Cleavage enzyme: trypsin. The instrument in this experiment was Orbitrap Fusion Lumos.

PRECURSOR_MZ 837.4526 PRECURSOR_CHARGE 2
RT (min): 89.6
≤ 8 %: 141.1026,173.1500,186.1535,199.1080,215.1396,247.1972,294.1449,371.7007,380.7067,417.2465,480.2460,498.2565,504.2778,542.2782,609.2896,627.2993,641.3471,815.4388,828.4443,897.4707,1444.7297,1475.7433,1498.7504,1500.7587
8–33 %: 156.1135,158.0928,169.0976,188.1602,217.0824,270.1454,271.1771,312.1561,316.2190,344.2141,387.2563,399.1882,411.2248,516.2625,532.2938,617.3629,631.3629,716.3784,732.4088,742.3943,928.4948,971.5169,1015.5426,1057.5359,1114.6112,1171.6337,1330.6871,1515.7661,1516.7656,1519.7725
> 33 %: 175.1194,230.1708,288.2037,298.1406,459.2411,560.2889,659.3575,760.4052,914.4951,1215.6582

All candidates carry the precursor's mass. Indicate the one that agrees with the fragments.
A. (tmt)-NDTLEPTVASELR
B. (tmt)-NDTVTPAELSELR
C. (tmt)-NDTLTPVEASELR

Option: B; peptide: (tmt)-NDTVTPAELSELR. For the b and y ions, the match counts are 10 for A, 17 for B and 10 for C.

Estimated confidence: 0.99
What each peak is: 141.10 -> int. PA-CO, 158.09 -> y1-NH3, 169.10 -> int. PA, 175.12 -> y1, 199.11 -> int. TP, 217.08 -> int. DT, 230.17 -> whole tag, 270.15 -> int. TPA, 271.18 -> y2-NH3, 288.20 -> y2, 298.14 -> int. PAE, 316.22 -> a1, 344.21 -> b1, 399.19 -> int. TPAE, 411.22 -> int. PAEL, 417.25 -> y3, 459.24 -> b2, 498.26 -> int. PAELS, 504.28 -> y4, 532.29 -> a3, 542.28 -> b3-H2O, 560.29 -> b3, 617.36 -> y5, 627.30 -> int. PAELSE, 631.36 -> a4, 641.35 -> b4-H2O, 659.36 -> b4, 732.41 -> a5, 742.39 -> b5-H2O, 760.41 -> b5, 828.44 -> parent-H2O++, 897.47 -> y8-NH3, 914.50 -> y8, 928.49 -> b7, 1015.54 -> y9, 1057.54 -> b8, 1114.61 -> y10, 1215.66 -> y11, 1330.69 -> y12